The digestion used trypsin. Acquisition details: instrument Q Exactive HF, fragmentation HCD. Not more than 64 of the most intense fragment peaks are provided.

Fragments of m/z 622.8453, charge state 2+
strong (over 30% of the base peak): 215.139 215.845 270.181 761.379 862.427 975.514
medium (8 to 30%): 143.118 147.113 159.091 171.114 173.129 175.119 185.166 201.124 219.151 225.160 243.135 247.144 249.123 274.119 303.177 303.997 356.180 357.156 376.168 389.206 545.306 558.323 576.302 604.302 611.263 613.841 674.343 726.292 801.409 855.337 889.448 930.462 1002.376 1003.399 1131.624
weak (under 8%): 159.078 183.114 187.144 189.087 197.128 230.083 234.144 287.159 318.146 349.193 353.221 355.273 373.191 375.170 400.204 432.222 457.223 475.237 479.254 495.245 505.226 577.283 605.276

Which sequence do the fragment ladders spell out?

Precursor m/z 622.8453, charge 2+, neutral mass 1243.676 Da.

y ions in order from the C-terminus, measured from water plus a proton (19.018):
y1 175.119: +156.101 = R
y2 303.177: +128.058 = Q
y3 432.222: +129.045 = E
y4 545.306: +113.084 = L/I
y5 674.343: +129.037 = E
y6 761.379: +87.036 = S
y7 862.427: +101.048 = T
y8 975.514: +113.087 = L/I
Subtracting the last y ion from MH+: 269.17 = maybe L/I + R; order not shown

Beginning at a proton (1.007), read the b ions from the N-terminus:
b2 171.114: +170.107 = maybe A + V, or G + L/I; order not shown
b3 270.181: +99.067 = V

Together the steps give [gap 170.107]VLTSELEQR, with each open stretch written as its mass. Any L could be I.

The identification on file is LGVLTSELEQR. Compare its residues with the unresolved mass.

LG weighs 170.106, for the gap of 170.107.
Whole peptide: calculated 1243.677 Da, measured 1243.676.

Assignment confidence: very strong
Annotated peaks: 143.118 = a2, 171.114 = b2, 175.119 = y1, 270.181 = b3, 303.177 = y2, 432.222 = y3, 479.254 = y8-18^2, 545.306 = y4, 613.841 = p-18^2, 674.343 = y5, 761.379 = y6, 862.427 = y7, 975.514 = y8